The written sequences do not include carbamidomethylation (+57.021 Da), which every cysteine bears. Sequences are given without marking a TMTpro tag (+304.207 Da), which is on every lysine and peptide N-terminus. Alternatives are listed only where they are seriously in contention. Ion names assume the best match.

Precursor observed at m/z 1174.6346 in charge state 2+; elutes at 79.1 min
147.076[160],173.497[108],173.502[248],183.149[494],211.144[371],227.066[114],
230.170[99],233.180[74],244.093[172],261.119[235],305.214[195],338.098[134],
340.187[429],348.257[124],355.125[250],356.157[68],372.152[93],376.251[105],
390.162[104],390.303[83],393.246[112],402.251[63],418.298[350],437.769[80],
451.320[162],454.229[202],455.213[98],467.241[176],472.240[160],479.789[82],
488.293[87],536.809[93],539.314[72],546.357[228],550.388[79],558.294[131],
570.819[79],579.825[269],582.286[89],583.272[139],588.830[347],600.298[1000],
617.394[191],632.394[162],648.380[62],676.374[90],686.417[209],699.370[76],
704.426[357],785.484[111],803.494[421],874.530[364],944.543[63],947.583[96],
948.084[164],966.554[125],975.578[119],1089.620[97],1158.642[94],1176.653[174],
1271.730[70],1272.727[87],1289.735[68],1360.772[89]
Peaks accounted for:
* 147.076 = y1 +Q
* 261.119 = y2 +N
* 390.162 = y3 +E
* 600.298 = y5 +PL
* 699.370 = y6 +V
* 418.298 = b1 +I
* 546.357 = b2 +Q
* 617.394 = b3 +A
* 704.426 = b4 +S
* 803.494 = b5 +V
* 874.530 = b6 +A
* 975.578 = b7 +T
* 1089.620 = b8 +N
* 1176.653 = b9 +S
* 1289.735 = b10 +I
* 1360.772 = b11 +A
* 244.093 = y2-NH3
* 372.152 = y3-H2O
* 582.286 = y5-H2O
* 583.272 = y5-NH3
* 686.417 = b4-H2O
* 785.484 = b5-H2O
* 1158.642 = b9-H2O
* 1271.730 = b10-H2O
* 390.303 = a1
* 947.583 = a7
* 183.149 = int. PL-CO
* 211.144 = int. PL
* 340.187 = int. PLE
* 454.229 = int. PLEN
* 305.214 = cleaved tag
* 1272.727 = b10-H2O M+1
Peptide: IQASVATNSIASTTVPLENQ, high, 99%
Chemical formula: C94[13C]7H171N25[15N]2O36 | Calculated mass: 2347.2556 Da | Precursor error: -0.4 ppm | Matched intensity: 63% | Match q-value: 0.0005 | Precursor neutral mass: 2347.255 Da

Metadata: This sample is of Rattus norvegicus origin. Recorded for this sample: material: whole brain. Protease used: trypsin. The instrument in this experiment was Orbitrap Fusion; ions were fragmented by HCD.